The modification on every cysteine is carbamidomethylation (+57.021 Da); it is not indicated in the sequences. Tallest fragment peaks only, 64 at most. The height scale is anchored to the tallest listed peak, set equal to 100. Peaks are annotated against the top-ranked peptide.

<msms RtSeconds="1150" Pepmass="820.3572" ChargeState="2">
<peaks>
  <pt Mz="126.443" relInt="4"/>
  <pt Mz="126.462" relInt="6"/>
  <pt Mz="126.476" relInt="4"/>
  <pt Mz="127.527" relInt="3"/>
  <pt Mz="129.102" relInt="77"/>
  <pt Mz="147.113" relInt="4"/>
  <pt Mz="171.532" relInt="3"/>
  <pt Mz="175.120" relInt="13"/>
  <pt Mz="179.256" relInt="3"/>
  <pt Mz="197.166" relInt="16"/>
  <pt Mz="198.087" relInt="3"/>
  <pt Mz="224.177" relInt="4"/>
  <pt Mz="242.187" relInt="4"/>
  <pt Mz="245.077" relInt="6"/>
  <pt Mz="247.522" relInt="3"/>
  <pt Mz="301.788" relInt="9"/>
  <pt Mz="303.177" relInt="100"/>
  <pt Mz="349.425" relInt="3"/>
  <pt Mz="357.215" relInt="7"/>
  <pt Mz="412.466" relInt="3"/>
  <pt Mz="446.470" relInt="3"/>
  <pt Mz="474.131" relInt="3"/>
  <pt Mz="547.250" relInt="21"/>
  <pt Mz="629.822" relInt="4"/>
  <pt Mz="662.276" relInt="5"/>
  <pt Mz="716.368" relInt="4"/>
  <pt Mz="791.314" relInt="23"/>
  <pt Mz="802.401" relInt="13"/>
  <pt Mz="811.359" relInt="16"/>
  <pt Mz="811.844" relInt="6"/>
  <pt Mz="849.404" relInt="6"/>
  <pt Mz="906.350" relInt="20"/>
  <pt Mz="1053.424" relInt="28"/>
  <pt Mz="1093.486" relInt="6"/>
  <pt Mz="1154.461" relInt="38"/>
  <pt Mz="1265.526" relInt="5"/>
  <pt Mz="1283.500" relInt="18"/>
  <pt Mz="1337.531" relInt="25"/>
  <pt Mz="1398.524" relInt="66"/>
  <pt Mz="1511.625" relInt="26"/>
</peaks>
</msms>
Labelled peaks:
m/z 175.120: y1
m/z 224.177: b2-H2O
m/z 242.187: b2
m/z 245.077: DE internal
m/z 303.177: y2
m/z 357.215: b3
m/z 547.250: y4
m/z 662.276: y5
m/z 716.368: b6-H2O
m/z 791.314: y6
m/z 811.359: precursor-H2O²⁺
m/z 811.844: precursor-NH3²⁺
m/z 849.404: b7
m/z 906.350: y7
m/z 1053.424: y8
m/z 1093.486: b9
m/z 1154.461: y9
m/z 1283.500: y10
m/z 1337.531: b11
m/z 1398.524: y11
m/z 1511.625: y12
Potential peptides:
  KIDETFDEDEDQR | almost certain, 99%
Theoretical neutral mass: 1638.7009 Da
Precursor mass error: -0.7 ppm
Intensity explained: 72%
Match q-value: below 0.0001
From protein: CUE domain-containing protein (SMACR_06723, A0A8S8ZTC6)
Position in protein: 248-260
Taxon: Sordaria macrospora
Precursor neutral mass: 1638.700 Da

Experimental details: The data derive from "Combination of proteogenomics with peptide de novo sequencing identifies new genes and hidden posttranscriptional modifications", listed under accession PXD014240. Organism of origin: Sordaria macrospora. Sample details: strain: R19027 (wild type); genotype: wild type; genome: PRJNA391581; material: mycelium; time: 7 days; medium: BMM liquid medium; method: trypsin digestion, pH 8. The protease here was trypsin.